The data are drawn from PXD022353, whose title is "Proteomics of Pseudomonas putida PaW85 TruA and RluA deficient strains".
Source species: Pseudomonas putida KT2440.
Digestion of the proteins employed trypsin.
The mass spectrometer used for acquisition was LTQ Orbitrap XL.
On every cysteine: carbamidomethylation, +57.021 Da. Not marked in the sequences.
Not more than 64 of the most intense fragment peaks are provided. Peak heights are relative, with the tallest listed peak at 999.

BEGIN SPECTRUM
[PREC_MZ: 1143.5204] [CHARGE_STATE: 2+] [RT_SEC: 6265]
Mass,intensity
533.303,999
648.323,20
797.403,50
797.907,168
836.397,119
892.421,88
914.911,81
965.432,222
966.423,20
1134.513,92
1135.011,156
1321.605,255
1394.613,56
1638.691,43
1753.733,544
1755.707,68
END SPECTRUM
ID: SIQEYRDSAGVDEGMN[+0.9840]GLSTR
Match confidence: 0.90
Modifications: deamidation on N16
Formula: C92H148N28O38S
Monoisotopic mass: 2285.0230 Da
Mass error: +1.4 ppm
Explained intensity: 90%
Protein's organism: Pseudomonas putida
Order not fixed by the main ion series: S1-E4, Y5-D7, S8-D12, G14-M15, G17-R21
Peak identities:
y5	533.303
y6	648.323
y8	836.397
y9	965.432
y14	1394.613
y17(2+)	914.911
b7	892.421
b12	1321.605
b15	1638.691
b16	1753.733
p-H2O(2+)	1134.513
p-NH3(2+)	1135.011